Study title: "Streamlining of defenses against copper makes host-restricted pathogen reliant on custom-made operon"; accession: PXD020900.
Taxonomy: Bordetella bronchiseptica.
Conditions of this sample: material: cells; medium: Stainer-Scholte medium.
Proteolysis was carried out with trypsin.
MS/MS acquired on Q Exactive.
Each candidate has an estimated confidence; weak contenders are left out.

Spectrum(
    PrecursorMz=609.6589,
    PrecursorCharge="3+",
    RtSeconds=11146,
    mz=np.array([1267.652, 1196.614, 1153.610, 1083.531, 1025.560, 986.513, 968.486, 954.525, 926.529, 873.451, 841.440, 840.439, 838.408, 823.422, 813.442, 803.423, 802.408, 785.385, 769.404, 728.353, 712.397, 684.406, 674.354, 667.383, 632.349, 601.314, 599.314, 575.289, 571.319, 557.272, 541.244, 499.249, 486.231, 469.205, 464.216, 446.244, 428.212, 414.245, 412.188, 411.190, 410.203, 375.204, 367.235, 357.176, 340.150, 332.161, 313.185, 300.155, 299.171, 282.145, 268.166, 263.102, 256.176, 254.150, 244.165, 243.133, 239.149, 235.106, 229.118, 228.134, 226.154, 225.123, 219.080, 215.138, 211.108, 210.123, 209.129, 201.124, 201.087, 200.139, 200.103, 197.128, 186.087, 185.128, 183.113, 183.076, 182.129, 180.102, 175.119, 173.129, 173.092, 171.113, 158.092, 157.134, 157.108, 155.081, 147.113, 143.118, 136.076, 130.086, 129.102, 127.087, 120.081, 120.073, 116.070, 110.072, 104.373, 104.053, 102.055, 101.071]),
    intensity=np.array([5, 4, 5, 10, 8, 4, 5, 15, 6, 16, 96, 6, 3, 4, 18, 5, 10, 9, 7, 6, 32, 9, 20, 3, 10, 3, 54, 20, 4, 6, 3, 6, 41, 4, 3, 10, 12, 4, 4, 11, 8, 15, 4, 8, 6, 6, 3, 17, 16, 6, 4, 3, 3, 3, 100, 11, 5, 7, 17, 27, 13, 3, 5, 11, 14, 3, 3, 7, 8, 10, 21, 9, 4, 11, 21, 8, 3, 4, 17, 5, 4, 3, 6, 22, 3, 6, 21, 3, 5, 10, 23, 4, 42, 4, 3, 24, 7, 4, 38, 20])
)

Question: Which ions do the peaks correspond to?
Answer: y1 = 147.113; y2 = 244.165; y3 = 375.204; y4 = 446.244; y5 = 575.289; y6 = 674.354; y7 = 802.408; y8 = 873.451; b2 = 256.176; b4 = 486.231; b5 = 599.314; b6 = 712.397; b7 = 841.440; b8 = 954.525; b9 = 1025.560; b10 = 1153.610; y1-H2O = 129.102; y1-NH3 = 130.086; y2-H2O = 226.154; y5-H2O = 557.272; y7-NH3 = 785.385; b2-NH3 = 239.149; b2-NH3^2 = 120.081; b4-NH3 = 469.205; b4-NH3^2 = 235.106; b7-H2O = 823.422; a5 = 571.319; a6 = 684.406; a7 = 813.442; a8 = 926.529; internal-LA-CO = 157.134; internal-EA-CO = 173.092; internal-EA-H2O = 183.076; internal-LA = 185.128; internal-AQ = 200.103; internal-QV-CO = 200.139; internal-EA = 201.087; internal-DL-CO = 201.124; internal-IE-CO = 215.138; internal-IE-H2O = 225.123; internal-QV = 228.134; internal-DL = 229.118; internal-IE = 243.133; internal-VEA-H2O = 282.145; internal-AQV = 299.171; internal-VEA = 300.155; internal-LAQ = 313.185; internal-QVE = 357.176; internal-AQVE = 428.212; immonium Q = 101.071; immonium E = 102.055; immonium M = 104.053

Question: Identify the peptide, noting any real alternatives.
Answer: VRDDLIELAQVEAMPK (secure, 99%)

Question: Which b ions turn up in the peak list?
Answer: b2, b4, b5, b6, b7, b8, b9 and b10.

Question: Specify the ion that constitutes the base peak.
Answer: Identity of m/z 244.165: y2 - the last 2 residues (PK), charge 1+.

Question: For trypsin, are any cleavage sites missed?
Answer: 1 missed: after R2.